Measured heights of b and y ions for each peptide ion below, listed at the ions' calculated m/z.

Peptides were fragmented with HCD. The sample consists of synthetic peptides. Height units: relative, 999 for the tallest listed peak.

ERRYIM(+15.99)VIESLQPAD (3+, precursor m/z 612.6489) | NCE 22
134.045 7 y1
205.082 9 y2
302.135 418 y3
430.193 6 y4
539.297 3 b8²⁺
603.819 17 b9²⁺
647.335 41 b10²⁺
703.877 90 b11²⁺
767.906 999 b12²⁺
851.951 5 b14²⁺

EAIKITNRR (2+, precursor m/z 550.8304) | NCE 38
175.119 999 y1
201.087 166 b2
394.248 185 y6²⁺
450.791 185 y7²⁺
486.309 284 y8²⁺
546.311 92 y4
659.395 143 y5
787.490 78 y6
926.542 80 b8

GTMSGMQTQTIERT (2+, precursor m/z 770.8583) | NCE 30
120.066 13 y1
159.076 138 b2
276.167 368 y2
290.117 73 b3
377.149 155 b4
405.209 496 y3
434.170 93 b5
488.757 31 y8²⁺
518.293 320 y4
554.277 37 y9²⁺
565.211 75 b6
582.788 7 y10²⁺
619.341 560 y5
626.304 49 y11²⁺
691.824 84 y12²⁺
693.269 45 b7
742.348 15 y13²⁺
747.400 472 y6
794.317 34 b8
848.447 999 y7
922.376 16 b9
976.506 826 y8
1107.546 304 y9
1164.568 691 y10
1251.600 639 y11
1382.640 98 y12

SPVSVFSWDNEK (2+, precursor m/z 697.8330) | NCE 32
147.113 175 y1
185.092 999 b2
276.155 72 y2
284.160 621 b3
371.193 354 b4
390.198 393 y3
463.206 10 y7²⁺
470.261 88 b5
505.225 352 y4
605.791 6 y10²⁺
617.329 30 b6
654.317 74 y11²⁺
691.305 295 y5
704.361 10 b7
778.337 587 y6
925.405 991 y7
1005.468 7 b9
1024.473 338 y8
1111.505 930 y9
1210.574 243 y10

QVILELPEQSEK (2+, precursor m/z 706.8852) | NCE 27
147.113 28 y1
228.134 477 b2
276.155 16 y2
341.218 267 b3
359.174 13 y6²⁺
363.187 61 y3
415.716 15 y7²⁺
454.302 60 b4
480.238 5 y8²⁺
491.246 64 y4
536.780 30 y9²⁺
583.345 100 b5
593.322 13 y10²⁺
620.289 23 y5
642.856 2 y11²⁺
696.429 46 b6
717.341 999 y6
830.425 458 y7
922.524 2 b8
959.468 449 y8
1072.552 430 y9
1185.636 456 y10
1266.658 2 b11
1284.705 16 y11

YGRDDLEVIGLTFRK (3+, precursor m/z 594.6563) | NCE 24
147.113 24 y1
276.169 23 y4²⁺
303.214 13 y2
304.127 8 b5²⁺
332.711 49 y5²⁺
360.669 13 b6²⁺
361.221 222 y6²⁺
377.193 5 b3
417.763 332 y7²⁺
425.190 193 b7²⁺
450.282 95 y3
467.298 126 y8²⁺
474.725 357 b8²⁺
531.267 79 b9²⁺
531.819 24 y9²⁺
551.330 263 y4
559.777 125 b10²⁺
588.361 35 y10²⁺
607.247 41 b5
616.320 24 b11²⁺
645.874 14 y11²⁺
664.414 162 y5
666.843 30 b12²⁺
720.331 54 b6
721.436 999 y6
818.428 49 b14²⁺
834.520 271 y7
849.374 471 b7
933.588 43 y8
948.442 614 b8
1061.526 76 b9
1118.548 83 b10
1231.632 7 b11

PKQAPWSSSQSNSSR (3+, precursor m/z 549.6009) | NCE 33
175.119 47 y1
226.155 88 b2
349.183 47 y3
354.214 60 b3
354.695 68 b6²⁺
398.211 54 b7²⁺
425.251 89 b4
463.226 97 y4
549.272 163 b10²⁺
550.258 999 y5
611.776 110 y11²⁺
678.317 249 y6
765.349 181 y7
852.381 182 y8
939.413 152 y9